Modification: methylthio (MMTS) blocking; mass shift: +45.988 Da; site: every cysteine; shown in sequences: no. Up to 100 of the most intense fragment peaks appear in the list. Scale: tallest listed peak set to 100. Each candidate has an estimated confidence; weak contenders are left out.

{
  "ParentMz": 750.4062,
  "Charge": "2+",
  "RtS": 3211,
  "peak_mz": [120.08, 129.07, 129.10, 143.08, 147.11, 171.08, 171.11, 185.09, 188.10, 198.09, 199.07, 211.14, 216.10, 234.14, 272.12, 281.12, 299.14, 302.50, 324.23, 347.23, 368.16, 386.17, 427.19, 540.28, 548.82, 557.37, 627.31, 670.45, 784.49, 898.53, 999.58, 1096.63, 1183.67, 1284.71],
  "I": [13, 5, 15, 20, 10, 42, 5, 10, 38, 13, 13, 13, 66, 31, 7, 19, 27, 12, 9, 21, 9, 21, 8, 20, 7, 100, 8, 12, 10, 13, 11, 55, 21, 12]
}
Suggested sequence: NTTSPTNNLPLLSK (confidence 0.99)
Monoisotopic mass: 1498.7991 Da; Precursor error: -0.8 ppm; Explained intensity: 80%; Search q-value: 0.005; Protein match: Dihydropyrimidine dehydrogenase [NADP(+)] (dpyd-1, Q18164); Termini: one end was not made by the enzyme
Labelled peaks:
y5 557.37
b2 216.10
y10 1096.63
a2 188.10
y2 234.14
b3-H2O 299.14
y11 1183.67
b4-H2O 386.17
y3 347.23
internal PTNNL 540.28
y1-H2O 129.10
y8 898.53
b2-H2O 198.09
b2-NH3 199.07
internal LP 211.14
y6 670.45
y12 1284.71
y9 999.58
y1 147.11
internal SP 185.09
y7 784.49
internal LPL 324.23
internal PTNN 427.19
y10++ 548.82

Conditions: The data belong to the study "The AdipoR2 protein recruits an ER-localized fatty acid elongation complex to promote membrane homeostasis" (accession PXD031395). Organisms in this study: Caenorhabditis elegans and Homo sapiens. Sample details: material: whole worms; genotype: HA::PAQR-2 (endogenous tag); extract: anti-HA immunoprecipitate; method: Q Exactive HF, HCD. Proteins were digested with trypsin. Precursors were fragmented using HCD.